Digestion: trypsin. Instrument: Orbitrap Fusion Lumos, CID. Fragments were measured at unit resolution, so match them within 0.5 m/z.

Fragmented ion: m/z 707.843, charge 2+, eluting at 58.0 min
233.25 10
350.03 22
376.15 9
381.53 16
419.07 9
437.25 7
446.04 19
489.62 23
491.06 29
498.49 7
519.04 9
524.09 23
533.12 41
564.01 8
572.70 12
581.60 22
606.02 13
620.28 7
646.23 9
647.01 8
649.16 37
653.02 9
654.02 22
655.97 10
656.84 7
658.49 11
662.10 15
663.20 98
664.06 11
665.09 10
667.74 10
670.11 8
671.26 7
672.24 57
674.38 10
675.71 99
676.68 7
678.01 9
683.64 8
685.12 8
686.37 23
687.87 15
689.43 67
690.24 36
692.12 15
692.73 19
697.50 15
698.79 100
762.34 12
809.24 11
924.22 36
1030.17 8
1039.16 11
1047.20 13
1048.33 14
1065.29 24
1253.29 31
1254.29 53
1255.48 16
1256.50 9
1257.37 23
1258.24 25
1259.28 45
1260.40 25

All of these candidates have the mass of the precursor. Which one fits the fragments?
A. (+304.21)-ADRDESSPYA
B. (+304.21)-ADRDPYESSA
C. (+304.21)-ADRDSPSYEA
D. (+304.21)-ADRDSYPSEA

Pick A, (+304.21)-ADRDESSPYA.

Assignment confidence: 0.99
Interpreted peaks:
ion	m/z
y_3	350.03
b_1	376.15
y_4-H2O	419.07
b_5^2+	446.04
b_6^2+	489.62
b_2	491.06
y_5	524.09
b_7^2+	533.12
b_8^2+	581.60
y_6	653.02
b_9^2+	663.20
p-H2O^2+	698.79
b_4	762.34
y_8	924.22
y_9	1039.16
b_7-NH3	1048.33
b_7	1065.29